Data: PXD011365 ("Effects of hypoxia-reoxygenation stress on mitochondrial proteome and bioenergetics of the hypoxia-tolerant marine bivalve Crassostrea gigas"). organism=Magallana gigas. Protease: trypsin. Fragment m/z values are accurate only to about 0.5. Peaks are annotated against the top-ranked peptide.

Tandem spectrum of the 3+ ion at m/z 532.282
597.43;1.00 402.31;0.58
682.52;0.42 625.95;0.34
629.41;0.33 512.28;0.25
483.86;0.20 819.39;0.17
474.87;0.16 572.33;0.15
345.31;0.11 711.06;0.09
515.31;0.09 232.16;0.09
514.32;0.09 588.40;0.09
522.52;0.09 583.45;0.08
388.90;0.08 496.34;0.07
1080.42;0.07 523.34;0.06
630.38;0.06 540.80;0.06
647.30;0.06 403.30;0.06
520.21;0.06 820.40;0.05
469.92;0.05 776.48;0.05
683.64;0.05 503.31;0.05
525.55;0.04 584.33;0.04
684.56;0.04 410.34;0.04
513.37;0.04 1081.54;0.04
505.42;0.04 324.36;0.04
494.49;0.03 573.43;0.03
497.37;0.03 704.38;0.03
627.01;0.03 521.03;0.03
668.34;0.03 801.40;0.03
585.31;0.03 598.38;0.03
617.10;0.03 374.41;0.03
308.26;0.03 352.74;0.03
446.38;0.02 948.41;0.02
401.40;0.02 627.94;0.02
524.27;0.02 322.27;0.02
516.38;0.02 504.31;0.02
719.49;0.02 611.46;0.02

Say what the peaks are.
y2 +GR (232.16), y3 +L (345.31), y4 +G (402.31), y5 +L (515.31), y6 +G (572.33), y7 +G (629.41), y8 +F (776.48), y8 2+ (388.90), y9 2+ +D (446.38), b3 +HGI (308.26), b6 +PEL (647.30), b7 +G (704.38), b8 +D (819.39), b8 2+ (410.34), b9 2+ +F (483.86), b10 2+ +G (512.28), b11 +G (1080.42), b11 2+ (540.80), b12 2+ +L (597.43), b13 2+ +G (625.95), b14 2+ +L (682.52), b15 2+ +G (711.06), y11-H2O 2+ (522.52), b8-H2O (801.40), b12-H2O 2+ (588.40), y10 2+ or b9-H2O 2+ (474.87), y4 isotope (403.30), y5 isotope (516.38), y6 isotope (573.43), y7 isotope (630.38), b8 isotope (820.40), b11 isotope (1081.54)

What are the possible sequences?
* HGIPELGDFGGLGLGR 0.99